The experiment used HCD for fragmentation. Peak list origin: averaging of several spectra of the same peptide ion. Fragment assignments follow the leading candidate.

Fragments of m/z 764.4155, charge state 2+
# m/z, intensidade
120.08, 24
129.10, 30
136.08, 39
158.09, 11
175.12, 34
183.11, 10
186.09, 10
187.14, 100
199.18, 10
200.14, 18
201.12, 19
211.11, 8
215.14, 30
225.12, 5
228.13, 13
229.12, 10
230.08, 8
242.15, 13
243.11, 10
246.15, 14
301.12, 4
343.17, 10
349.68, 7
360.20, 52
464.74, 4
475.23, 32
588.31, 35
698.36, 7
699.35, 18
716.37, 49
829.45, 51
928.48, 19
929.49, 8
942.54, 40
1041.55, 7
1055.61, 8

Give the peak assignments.
158.09 y1-NH3+
175.12 y1+
186.09 internal NA
201.12 internal ID-CO
229.12 internal ID
230.08 internal DN
242.15 internal LQ
246.15 y2+
301.12 internal DNA
343.17 y3-NH3+
349.68 y6-H2O++
360.20 y3+
475.23 y4+
588.31 y5+
698.36 y6-H2O+
716.37 y6+
829.45 y7+

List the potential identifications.
1. ENSRIVLQIDNAR - confident, 99%

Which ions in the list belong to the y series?
y1, y2, y3, y4, y5, y6 and y7.